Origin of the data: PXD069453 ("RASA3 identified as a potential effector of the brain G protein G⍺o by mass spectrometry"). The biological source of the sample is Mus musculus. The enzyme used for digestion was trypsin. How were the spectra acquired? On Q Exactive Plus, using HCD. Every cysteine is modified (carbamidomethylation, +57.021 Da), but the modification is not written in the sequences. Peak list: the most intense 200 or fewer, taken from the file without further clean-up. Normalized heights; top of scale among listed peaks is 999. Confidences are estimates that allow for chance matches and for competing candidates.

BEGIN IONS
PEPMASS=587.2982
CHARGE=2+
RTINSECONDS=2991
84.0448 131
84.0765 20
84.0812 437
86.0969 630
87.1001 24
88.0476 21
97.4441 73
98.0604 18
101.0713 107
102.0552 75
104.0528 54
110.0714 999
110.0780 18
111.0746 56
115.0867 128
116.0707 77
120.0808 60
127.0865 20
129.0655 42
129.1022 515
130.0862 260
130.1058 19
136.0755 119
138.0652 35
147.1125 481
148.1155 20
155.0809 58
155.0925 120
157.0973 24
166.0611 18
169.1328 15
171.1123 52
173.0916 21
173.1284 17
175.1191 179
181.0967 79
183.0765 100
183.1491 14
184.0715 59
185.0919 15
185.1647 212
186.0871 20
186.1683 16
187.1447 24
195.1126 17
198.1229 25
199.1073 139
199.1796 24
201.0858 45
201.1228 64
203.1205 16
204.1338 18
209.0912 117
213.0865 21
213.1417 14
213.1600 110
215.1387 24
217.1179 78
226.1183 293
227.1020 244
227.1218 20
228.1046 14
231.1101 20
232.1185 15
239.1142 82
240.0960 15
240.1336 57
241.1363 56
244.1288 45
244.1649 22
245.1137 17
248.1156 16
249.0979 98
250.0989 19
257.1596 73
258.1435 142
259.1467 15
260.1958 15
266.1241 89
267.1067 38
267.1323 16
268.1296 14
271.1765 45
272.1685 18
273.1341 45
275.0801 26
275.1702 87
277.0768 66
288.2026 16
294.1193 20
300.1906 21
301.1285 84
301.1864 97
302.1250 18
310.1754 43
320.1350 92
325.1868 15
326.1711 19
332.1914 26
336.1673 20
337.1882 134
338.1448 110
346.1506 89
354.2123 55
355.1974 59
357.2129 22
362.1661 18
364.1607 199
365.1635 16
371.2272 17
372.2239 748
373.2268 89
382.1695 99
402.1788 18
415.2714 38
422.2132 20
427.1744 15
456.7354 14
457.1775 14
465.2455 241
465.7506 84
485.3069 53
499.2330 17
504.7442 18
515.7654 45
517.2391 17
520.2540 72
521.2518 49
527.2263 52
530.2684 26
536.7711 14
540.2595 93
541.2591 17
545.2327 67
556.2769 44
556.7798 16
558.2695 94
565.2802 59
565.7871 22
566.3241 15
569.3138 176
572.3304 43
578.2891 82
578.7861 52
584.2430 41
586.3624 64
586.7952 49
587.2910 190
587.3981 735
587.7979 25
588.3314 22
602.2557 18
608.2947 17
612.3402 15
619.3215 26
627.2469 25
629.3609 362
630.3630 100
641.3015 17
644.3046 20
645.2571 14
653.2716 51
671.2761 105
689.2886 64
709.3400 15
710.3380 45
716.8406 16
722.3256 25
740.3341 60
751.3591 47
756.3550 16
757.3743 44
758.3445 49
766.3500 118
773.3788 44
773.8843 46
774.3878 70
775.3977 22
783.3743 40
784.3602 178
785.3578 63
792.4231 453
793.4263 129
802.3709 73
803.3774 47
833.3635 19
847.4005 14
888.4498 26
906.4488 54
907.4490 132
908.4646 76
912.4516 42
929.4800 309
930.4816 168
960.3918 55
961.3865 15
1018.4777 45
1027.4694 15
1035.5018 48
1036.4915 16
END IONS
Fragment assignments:
84.0448 → immonium Q-NH3
84.0812 → immonium K-NH3
86.0969 → immonium L/I
87.1001 → immonium L/I M+1
101.0713 → immonium Q
110.0714 → immonium H
111.0746 → immonium H M+1
116.0707 → a1
129.1022 → y1-H2O
130.0862 → y1-NH3
130.1058 → y1-H2O M+1
136.0755 → immonium Y
147.1125 → y1
148.1155 → y1 M+1
173.1284 → SL-CO internal
198.1229 → PQ-CO internal
201.1228 → SL internal
217.1179 → a2
226.1183 → PQ internal
227.1020 → b2-H2O
227.1218 → PQ internal M+1
228.1046 → b2-H2O M+1
239.1142 → TH internal
245.1137 → b2
257.1596 → y2-H2O
258.1435 → y2-NH3
259.1467 → y2-NH3 M+1
273.1341 → HY-CO internal
275.1702 → y2
301.1285 → HY internal
354.2123 → y3-H2O
355.1974 → y3-NH3
364.1607 → b3-H2O
365.1635 → b3-H2O M+1
372.2239 → y3
373.2268 → y3 M+1
382.1695 → b3
402.1788 → THY internal
456.7354 → y8-NH3++
465.2455 → y8++
465.7506 → y8++ M+1
485.3069 → y4
515.7654 → y9++
517.2391 → a4
527.2263 → b4-H2O
545.2327 → b4
578.2891 → p-H2O++
578.7861 → p-H2O++ M+1
584.2430 → b5-H2O
602.2557 → b5
612.3402 → y6-NH3
629.3609 → y6
630.3630 → y6 M+1
671.2761 → b6-H2O
689.2886 → b6
784.3602 → b7-H2O
785.3578 → b7-H2O M+1
792.4231 → y7
793.4263 → y7 M+1
802.3709 → b7
803.3774 → b7 M+1
912.4516 → y8-NH3
929.4800 → y8
930.4816 → y8 M+1
1027.4694 → b9
Candidate peptides:
#1 (ac)-TTHYGSLPQK (confidence 85%)
Modifications: acetylation on the N-terminus | Chemical formula: C52H80N14O17 | Mass error: -0.6 ppm | Backbone bonds with an ion: 9 of 9 | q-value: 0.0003 | Taxon: Mus musculus